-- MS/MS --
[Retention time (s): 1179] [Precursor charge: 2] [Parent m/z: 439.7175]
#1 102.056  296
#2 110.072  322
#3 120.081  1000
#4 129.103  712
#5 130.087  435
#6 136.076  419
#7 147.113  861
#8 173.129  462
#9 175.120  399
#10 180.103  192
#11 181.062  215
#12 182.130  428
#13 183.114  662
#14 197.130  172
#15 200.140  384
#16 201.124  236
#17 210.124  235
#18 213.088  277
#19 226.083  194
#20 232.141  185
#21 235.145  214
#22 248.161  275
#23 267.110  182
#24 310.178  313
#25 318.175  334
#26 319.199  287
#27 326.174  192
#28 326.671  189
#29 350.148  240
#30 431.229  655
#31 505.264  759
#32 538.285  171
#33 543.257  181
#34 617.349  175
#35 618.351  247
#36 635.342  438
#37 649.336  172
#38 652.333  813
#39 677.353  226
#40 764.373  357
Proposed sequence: ENPDIYK (very likely)
Formula: C39H59N9O14
Backbone bonds with an ion: 4 of 6
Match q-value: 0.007
Protein match: WW domain-binding protein 11 (WBP11, Q9Y2W2)
Residues: 99-105
Species: Homo sapiens
Assigned peaks: y1+ at 147.113 | y2+ at 310.178 | y4+ at 538.285 | y5+ at 635.342 | y5++ at 318.175 | y1-H2O+ at 129.103 | y1-NH3+ at 130.087 | b2-H2O+ at 226.083 | a1+ at 102.056 | int. PDI at 326.174 | Y immonium at 136.076

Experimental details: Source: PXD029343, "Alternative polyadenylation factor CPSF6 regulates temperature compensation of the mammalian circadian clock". The sample is from Homo sapiens. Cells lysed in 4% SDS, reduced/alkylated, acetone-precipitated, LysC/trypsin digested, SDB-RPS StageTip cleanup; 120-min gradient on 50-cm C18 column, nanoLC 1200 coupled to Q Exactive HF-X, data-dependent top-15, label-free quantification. The digesting enzyme was trypsin. Fragmentation: HCD.